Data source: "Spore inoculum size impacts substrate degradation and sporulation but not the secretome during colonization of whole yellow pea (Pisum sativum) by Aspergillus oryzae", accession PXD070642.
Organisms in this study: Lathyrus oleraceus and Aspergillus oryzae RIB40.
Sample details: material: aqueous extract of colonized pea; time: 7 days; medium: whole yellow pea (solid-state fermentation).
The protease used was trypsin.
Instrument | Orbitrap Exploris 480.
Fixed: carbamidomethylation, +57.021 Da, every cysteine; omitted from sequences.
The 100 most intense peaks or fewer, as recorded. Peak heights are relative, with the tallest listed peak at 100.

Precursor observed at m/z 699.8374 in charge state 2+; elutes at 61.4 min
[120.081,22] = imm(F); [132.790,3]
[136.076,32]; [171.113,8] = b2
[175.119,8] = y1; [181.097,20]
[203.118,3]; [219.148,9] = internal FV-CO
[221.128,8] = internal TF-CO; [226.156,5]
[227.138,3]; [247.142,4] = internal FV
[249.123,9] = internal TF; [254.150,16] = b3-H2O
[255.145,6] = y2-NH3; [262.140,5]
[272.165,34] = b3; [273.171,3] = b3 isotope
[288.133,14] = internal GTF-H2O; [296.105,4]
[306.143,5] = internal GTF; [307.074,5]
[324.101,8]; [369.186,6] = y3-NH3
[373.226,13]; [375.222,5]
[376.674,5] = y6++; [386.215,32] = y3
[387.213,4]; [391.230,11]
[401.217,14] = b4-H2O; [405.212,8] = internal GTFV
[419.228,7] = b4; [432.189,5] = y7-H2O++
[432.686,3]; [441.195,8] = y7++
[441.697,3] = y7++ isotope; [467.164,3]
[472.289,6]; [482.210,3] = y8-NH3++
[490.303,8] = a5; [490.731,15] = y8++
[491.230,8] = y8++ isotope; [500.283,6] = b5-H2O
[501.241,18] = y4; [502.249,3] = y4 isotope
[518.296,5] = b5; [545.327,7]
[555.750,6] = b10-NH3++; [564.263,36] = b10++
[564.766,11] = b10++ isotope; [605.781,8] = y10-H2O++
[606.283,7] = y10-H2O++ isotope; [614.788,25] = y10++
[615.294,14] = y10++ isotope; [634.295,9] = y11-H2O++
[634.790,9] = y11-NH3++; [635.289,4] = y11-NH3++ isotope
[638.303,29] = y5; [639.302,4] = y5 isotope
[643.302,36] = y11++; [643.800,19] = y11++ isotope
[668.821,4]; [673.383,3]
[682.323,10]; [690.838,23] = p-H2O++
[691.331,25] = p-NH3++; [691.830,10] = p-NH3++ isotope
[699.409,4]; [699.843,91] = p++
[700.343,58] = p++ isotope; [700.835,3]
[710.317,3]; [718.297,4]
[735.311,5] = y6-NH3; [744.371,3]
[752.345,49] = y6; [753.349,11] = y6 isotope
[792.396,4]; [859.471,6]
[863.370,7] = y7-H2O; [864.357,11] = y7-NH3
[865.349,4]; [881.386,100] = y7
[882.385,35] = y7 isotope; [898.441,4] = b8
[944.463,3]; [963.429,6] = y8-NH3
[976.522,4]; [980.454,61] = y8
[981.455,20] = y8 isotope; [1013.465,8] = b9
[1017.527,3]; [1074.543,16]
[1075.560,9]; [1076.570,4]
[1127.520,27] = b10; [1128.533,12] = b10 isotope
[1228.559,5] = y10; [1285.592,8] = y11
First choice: LGTFVENHDNPR
P(correct): 99%
Could also be: none close
Error: -6.1 ppm; Matched intensity: 83%; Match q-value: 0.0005; Termini: one end was not made by the enzyme